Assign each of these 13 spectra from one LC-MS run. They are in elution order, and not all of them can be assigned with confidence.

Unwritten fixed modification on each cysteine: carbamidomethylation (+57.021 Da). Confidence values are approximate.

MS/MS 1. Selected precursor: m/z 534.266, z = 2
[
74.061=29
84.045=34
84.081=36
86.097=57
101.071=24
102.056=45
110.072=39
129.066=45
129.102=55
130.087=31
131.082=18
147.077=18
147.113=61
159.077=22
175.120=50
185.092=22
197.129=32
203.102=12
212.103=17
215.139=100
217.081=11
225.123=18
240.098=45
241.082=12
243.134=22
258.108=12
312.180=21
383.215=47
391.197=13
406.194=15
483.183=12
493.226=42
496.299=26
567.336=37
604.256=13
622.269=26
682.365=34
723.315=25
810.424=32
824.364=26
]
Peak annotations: no ion series assigned
Best hit: no confident match

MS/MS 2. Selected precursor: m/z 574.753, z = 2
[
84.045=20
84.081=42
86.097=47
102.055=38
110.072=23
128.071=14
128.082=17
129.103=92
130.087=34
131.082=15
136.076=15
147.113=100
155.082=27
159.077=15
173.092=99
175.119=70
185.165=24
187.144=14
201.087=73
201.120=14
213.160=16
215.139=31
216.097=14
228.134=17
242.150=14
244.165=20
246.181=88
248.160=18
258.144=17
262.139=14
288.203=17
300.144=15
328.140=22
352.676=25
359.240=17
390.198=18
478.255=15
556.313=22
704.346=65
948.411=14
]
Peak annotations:
y1 +K	147.113
y2 +T	248.160
y4 +TE	478.255
y6 +PE	704.346
y6²⁺	352.676
y8 +ED	948.411
b2 +AE	201.087
y1-H2O	129.103
y1-NH3	130.087
a2	173.092
E-H2O immonium	84.045
K-NH3 immonium	84.081
E immonium	102.055
Best hit: AEEDPETETK [90%]
Elemental formula: C46H73N11O23
Backbone bonds with an ion: 5 of 9
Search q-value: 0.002
Residues whose order the peaks leave open: A1-E2, E3-D4, P5-E6, T7-E8

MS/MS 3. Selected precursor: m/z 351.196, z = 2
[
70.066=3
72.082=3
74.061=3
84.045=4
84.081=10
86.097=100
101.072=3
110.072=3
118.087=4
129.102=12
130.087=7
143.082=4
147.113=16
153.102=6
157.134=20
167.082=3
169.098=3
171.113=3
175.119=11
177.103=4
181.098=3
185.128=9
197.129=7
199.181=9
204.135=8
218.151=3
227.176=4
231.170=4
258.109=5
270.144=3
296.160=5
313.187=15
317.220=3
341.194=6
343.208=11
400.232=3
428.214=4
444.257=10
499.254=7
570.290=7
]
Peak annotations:
y1 +K	147.113
y2 +A	218.151
b3 +TPP	296.160
y1-H2O	129.102
y1-NH3	130.087
b2-H2O	181.098
a1	74.061
a2	171.113
P immonium	70.066
K-NH3 immonium	84.081
Best hit: TPPSTAK [40%]; alternatively other [60%]

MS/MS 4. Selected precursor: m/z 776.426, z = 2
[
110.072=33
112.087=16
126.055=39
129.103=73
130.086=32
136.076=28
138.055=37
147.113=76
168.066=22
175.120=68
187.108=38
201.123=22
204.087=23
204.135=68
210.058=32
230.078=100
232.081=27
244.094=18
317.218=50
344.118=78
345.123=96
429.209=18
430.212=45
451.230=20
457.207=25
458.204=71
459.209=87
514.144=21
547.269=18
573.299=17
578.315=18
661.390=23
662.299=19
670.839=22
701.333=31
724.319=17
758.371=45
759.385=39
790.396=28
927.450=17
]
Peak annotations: no ion series assigned
Best hit: not identified

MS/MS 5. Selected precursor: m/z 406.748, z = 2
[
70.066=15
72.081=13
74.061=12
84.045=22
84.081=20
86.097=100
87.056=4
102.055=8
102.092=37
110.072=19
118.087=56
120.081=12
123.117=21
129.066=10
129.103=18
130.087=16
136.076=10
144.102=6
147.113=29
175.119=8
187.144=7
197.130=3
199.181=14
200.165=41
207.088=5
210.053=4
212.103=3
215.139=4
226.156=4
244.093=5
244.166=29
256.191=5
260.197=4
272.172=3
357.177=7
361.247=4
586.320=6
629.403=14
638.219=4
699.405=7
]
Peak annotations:
y1 +K	147.113
y2 +P	244.166
y5 +ENV	586.320
y6 +L	699.405
y1-H2O	129.103
y1-NH3	130.087
y2-H2O	226.156
a2	199.181
int. LEN	357.177
P immonium	70.066
V immonium	72.081
E-H2O immonium	84.045
K-NH3 immonium	84.081
L/I immonium	86.097
N immonium	87.056
E immonium	102.055
Best hit: ILENVPK [75%]; alternatively other [25%]

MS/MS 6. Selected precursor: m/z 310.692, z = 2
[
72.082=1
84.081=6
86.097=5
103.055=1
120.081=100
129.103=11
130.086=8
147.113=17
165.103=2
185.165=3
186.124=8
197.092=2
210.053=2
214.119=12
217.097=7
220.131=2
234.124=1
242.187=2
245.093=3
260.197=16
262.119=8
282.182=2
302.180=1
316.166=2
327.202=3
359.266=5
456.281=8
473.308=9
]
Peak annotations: no ion series assigned
Best hit: no confident match

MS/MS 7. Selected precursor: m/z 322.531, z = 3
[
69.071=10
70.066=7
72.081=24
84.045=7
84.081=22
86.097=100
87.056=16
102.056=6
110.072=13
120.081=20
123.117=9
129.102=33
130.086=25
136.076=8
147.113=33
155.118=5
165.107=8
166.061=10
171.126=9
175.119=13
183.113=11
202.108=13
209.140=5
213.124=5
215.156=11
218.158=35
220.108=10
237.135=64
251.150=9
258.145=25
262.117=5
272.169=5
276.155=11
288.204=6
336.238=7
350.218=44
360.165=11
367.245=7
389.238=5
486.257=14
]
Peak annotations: no ion series assigned
Best hit: unknown

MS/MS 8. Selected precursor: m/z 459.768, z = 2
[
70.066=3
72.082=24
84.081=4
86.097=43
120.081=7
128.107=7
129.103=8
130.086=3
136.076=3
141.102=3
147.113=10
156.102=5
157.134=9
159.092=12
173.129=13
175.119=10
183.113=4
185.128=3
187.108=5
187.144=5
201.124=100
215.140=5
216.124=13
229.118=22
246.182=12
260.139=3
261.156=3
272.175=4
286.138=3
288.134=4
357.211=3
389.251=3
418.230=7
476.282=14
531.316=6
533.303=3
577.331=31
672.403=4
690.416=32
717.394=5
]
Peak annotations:
y1 +R	175.119
y3 +TI	389.251
y4 +S	476.282
y5 +T	577.331
y6 +L	690.416
b2 +DI	229.118
y6-H2O	672.403
a2	201.124
int. LT-CO	187.144
int. LT	215.140
L/I immonium	86.097
Best hit: DILTSTIR [85%]; alternatively other [15%]
Elemental formula: C39H71N11O14
Backbone bonds with an ion: 5 of 7
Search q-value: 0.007
Residues whose order the peaks leave open: D1-I2, T6-I7

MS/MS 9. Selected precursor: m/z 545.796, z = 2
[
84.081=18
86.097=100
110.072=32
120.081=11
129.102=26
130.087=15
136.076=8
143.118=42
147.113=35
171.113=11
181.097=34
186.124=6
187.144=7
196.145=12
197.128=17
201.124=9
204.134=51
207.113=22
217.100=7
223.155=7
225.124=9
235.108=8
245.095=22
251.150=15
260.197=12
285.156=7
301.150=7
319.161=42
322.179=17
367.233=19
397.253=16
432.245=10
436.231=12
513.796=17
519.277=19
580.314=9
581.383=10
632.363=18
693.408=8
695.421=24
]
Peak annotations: no ion series assigned
Best hit: unidentified

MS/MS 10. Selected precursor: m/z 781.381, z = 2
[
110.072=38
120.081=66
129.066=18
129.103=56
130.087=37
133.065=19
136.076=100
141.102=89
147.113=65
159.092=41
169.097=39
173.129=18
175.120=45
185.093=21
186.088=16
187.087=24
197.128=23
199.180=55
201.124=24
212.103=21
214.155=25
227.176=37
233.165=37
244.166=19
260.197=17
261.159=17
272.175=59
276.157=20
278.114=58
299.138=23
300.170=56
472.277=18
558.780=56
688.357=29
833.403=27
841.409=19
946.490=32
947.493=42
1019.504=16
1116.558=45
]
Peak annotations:
y1 +K	147.113
y2 +E	276.157
b2 +LI	227.176
y1-H2O	129.103
y1-NH3	130.087
a2	199.180
Y immonium	136.076
Best hit: LIYYEEGTM[+15.9949]IGEK [30%]; alternatively other [70%]

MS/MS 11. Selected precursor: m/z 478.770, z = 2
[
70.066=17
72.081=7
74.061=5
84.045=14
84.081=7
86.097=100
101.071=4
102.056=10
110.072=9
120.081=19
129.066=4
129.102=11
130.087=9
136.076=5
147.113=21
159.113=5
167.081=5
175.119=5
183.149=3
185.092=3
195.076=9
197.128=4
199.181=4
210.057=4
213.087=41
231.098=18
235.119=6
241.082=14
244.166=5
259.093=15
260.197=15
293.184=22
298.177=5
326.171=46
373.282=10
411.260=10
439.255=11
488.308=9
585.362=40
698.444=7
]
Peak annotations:
y1 +K	147.113
y2 +I	260.197
y3 +I	373.282
y4 +D	488.308
y5 +P	585.362
y5²⁺	293.184
y6 +L	698.444
b2 +EE	259.093
y1-H2O	129.102
y1-NH3	130.087
b2-H2O	241.082
a1	102.056
a2	231.098
int. PD-CO	185.092
int. PD	213.087
int. LPD	326.171
int. LPDI	439.255
P immonium	70.066
E-H2O immonium	84.045
K-NH3 immonium	84.081
L/I immonium	86.097
Best hit: EELPDIIK [95%]
Elemental formula: C43H73N9O15
Backbone bonds with an ion: 6 of 7
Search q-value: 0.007
Residues whose order the peaks leave open: none

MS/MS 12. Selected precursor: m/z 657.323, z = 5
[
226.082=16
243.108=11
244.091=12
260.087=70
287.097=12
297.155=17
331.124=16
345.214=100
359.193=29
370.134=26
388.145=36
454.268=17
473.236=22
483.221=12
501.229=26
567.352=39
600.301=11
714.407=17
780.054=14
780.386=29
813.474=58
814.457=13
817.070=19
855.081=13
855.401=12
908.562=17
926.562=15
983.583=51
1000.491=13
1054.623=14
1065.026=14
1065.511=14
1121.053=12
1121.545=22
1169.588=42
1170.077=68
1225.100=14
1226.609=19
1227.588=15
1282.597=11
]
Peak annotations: no ion series assigned
Best hit: not identified

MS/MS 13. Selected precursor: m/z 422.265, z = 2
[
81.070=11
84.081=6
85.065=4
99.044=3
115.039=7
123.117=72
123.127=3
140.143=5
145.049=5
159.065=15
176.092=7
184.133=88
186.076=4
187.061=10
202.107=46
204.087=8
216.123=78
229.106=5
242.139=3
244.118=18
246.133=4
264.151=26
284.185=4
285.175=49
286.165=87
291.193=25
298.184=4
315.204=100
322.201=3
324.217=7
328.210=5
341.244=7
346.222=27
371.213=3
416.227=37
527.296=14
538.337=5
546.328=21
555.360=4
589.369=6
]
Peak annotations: no ion series assigned
Best hit: no peptide assigned

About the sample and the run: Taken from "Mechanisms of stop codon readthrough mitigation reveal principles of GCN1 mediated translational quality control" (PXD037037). The study's record names Caenorhabditis elegans and Homo sapiens. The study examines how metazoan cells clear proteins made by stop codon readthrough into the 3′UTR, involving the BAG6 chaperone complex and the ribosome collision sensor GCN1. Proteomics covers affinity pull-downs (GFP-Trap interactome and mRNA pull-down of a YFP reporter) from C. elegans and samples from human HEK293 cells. The digesting enzyme was trypsin. Spectra from Q Exactive HF, fragmentation method HCD.